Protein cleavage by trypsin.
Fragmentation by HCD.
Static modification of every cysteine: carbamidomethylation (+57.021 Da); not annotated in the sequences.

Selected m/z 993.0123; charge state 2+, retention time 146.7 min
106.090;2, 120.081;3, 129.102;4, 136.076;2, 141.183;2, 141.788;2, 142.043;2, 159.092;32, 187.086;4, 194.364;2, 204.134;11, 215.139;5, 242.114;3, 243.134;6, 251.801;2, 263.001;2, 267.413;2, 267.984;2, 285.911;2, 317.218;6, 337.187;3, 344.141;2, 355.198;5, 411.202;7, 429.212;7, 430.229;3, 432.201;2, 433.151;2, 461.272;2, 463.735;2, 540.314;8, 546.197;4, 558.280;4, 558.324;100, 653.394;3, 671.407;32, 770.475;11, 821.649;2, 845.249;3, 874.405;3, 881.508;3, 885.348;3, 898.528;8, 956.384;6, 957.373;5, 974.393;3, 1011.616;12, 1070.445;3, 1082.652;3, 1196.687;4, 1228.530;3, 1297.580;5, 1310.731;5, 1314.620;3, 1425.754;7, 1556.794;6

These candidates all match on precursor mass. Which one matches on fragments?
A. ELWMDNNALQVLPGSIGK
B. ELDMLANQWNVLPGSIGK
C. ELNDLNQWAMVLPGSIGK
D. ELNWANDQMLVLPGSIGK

Answer: A

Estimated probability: 0.99
Peak annotations:
* 129.102 = y(1)-H2O
* 159.092 = imm(W)
* 204.134 = y(2)
* 215.139 = a(2)
* 242.114 = int. PGS
* 243.134 = b(2)
* 317.218 = y(3)
* 355.198 = int. LPGS
* 411.202 = b(3)-H2O
* 429.212 = b(3)
* 433.151 = int. WMD
* 461.272 = y(5)
* 540.314 = y(6)-H2O
* 558.324 = y(6)
* 653.394 = y(7)-H2O
* 671.407 = y(7)
* 770.475 = y(8)
* 881.508 = y(9)-NH3
* 885.348 = b(7)-H2O
* 898.528 = y(9)
* 956.384 = b(8)-H2O
* 957.373 = b(8)-NH3
* 974.393 = b(8)
* 1011.616 = y(10)
* 1070.445 = b(9)-NH3
* 1082.652 = y(11)
* 1196.687 = y(12)
* 1297.580 = b(11)-NH3
* 1310.731 = y(13)
* 1314.620 = b(11)
* 1425.754 = y(14)
* 1556.794 = y(15)